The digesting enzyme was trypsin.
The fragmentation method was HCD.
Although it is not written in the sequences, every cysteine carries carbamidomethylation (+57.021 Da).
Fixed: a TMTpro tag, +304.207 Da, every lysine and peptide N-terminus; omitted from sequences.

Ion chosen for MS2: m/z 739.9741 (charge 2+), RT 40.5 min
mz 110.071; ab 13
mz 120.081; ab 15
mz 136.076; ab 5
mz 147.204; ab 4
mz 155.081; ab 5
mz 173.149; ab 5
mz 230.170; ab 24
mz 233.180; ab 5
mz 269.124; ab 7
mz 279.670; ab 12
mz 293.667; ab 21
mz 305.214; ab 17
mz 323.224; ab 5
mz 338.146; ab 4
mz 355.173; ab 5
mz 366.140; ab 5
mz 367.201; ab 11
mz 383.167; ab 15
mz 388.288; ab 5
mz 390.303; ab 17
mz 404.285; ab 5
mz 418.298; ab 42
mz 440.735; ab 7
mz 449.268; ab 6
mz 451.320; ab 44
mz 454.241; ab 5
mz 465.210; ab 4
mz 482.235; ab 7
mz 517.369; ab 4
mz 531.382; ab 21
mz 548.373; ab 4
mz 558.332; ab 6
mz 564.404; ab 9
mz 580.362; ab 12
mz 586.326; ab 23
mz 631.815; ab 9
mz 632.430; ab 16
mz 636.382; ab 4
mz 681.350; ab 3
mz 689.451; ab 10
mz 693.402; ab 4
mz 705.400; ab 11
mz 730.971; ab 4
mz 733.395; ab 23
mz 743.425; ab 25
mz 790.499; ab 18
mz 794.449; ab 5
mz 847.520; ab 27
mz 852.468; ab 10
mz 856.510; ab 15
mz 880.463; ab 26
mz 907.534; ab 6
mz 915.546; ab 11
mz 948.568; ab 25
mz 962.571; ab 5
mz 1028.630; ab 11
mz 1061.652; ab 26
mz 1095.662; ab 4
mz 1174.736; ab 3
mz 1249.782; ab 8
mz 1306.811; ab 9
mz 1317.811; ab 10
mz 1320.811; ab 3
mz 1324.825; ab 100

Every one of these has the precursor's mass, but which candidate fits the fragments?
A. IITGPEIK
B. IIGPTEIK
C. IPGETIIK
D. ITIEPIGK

Answer: A

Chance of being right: 0.99
Identified fragments:
451.320,y1
564.404,y2
790.499,y4
847.520,y5
948.568,y6
1061.652,y7
418.298,b1
531.382,b2
632.430,b3
689.451,b4
915.546,b6
1028.630,b7
390.303,a1
730.971,precursor-H2O++
305.214,cleaved tag